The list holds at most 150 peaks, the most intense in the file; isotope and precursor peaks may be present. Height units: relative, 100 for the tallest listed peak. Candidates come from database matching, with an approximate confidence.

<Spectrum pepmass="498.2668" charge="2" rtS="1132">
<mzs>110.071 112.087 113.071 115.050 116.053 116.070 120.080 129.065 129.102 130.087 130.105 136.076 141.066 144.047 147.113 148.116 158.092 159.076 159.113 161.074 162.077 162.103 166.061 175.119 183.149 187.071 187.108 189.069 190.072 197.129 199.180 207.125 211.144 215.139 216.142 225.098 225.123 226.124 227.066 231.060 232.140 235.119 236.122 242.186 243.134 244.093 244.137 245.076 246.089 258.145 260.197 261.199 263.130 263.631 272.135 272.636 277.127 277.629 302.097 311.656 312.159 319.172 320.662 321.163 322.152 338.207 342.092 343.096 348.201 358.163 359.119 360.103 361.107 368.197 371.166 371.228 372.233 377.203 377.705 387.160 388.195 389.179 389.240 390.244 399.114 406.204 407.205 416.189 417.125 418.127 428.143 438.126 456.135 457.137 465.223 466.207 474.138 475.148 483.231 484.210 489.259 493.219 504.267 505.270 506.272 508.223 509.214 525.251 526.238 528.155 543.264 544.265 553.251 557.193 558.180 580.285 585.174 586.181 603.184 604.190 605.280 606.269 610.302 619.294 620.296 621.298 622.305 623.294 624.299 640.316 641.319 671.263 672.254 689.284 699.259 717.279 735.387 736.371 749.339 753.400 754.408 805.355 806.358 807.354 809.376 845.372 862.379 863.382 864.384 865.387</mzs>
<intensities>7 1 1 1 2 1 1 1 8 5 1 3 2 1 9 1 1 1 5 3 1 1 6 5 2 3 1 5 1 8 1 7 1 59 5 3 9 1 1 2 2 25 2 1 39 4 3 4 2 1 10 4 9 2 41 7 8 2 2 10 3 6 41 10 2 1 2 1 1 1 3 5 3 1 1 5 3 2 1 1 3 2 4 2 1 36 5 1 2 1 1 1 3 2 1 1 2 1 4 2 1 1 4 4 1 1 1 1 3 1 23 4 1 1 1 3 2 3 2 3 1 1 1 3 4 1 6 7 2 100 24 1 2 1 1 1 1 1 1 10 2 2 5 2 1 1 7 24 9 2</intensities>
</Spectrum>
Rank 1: ELLPHSSGR
Match confidence: 99%
Other candidates: nothing close
PTMs: none; Elemental formula: C42H70N14O14; Calculated mass: 994.5196 Da
Peak labels: 110.071 -> imm(H), 112.087 -> imm(R-NH3), 158.092 -> y1-NH3, 175.119 -> y1, 183.149 -> int. LP-CO, 207.125 -> int. PH-CO, 211.144 -> int. LP, 215.139 -> a2, 216.142 -> a2 M+1, 225.098 -> int. HS, 225.123 -> b2-H2O, 226.124 -> b2-H2O M+1, 232.140 -> y2, 235.119 -> int. PH, 236.122 -> int. PH M+1, 243.134 -> b2, 244.137 -> b2 M+1, 263.130 -> y5-H2O²⁺, 263.631 -> y5-H2O²⁺ M+1, 272.135 -> y5²⁺, 272.636 -> y5²⁺ M+1, 311.656 -> y6-H2O²⁺, 312.159 -> y6-H2O²⁺ M+1, 319.172 -> y3, 320.662 -> y6²⁺, 321.163 -> y6²⁺ M+1, 322.152 -> int. PHS, 338.207 -> b3-H2O, 348.201 -> int. LPH, 368.197 -> y7-H2O²⁺, 377.203 -> y7²⁺, 377.705 -> y7²⁺ M+1, 388.195 -> y4-H2O, 389.179 -> y4-NH3, 406.204 -> y4, 407.205 -> y4 M+1, 466.207 -> int. PHSSG, 489.259 -> p-H2O²⁺, 525.251 -> y5-H2O, 526.238 -> y5-NH3, 543.264 -> y5, 544.265 -> y5 M+1, 622.305 -> y6-H2O, 623.294 -> y6-NH3, 624.299 -> y6-NH3 M+1, 640.316 -> y6, 641.319 -> y6 M+1, 735.387 -> y7-H2O, 736.371 -> y7-NH3, 753.400 -> y7, 754.408 -> y7 M+1
Apparently also in the isolation window: MGGEDDELK (2+, m/z 497.21): 147.113 -> y1, 189.069 -> b2, 246.089 -> b3, 260.197 -> y2, 389.240 -> y3, 504.267 -> y4, 619.294 -> y5, 805.355 -> y7, 862.379 -> y8

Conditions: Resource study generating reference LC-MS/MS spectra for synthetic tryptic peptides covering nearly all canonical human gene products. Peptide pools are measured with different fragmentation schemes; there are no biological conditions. Conditions of this sample: run type: standard. Fragmentation used: HCD. Origin: chemical peptide synthesis.